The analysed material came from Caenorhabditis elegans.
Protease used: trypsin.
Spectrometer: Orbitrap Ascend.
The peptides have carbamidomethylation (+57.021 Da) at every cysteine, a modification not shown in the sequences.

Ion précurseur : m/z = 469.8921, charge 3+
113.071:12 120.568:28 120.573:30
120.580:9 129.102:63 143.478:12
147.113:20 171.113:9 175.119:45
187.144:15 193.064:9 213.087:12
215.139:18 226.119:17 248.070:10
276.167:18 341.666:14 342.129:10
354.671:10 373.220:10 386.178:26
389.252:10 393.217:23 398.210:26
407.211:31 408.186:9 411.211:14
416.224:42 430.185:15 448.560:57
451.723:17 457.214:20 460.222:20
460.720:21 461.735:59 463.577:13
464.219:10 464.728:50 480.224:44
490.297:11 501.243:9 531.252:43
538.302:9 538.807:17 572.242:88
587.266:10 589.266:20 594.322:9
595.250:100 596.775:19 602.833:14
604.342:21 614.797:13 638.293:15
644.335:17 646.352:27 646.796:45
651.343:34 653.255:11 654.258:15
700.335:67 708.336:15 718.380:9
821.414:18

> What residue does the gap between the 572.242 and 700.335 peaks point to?
A residue mass of 128.095, that of lysine (K), matches the observed gap of 128.093.

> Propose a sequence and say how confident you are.
RNDADKIN[Deamidated]AM[Oxidation]SR
Probability correct: 0.99

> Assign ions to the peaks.
175.119 -> y1+, 341.666 -> b6-H2O++, 354.671 -> y6++, 386.178 -> b3+, 398.210 -> b7-H2O++, 407.211 -> b7++, 416.224 -> y4-CH4SO+, 448.560 -> parent-CH4SO+++, 457.214 -> b4+, 464.219 -> parent-NH3+++, 464.728 -> b8++, 480.224 -> y4+, 531.252 -> y5-CH4SO+, 572.242 -> b5+, 595.250 -> y5+, 644.335 -> y6-CH4SO+, 700.335 -> b6+, 708.336 -> y6+

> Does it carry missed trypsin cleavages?
n = 2; after R1 and K6.

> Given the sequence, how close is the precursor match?
-2.0 ppm, based on a calculated m/z of 469.8930.

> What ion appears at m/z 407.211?
That's b7++ at m/z 407.211, in other words the first 7 residues (RNDADKI), charge 2+.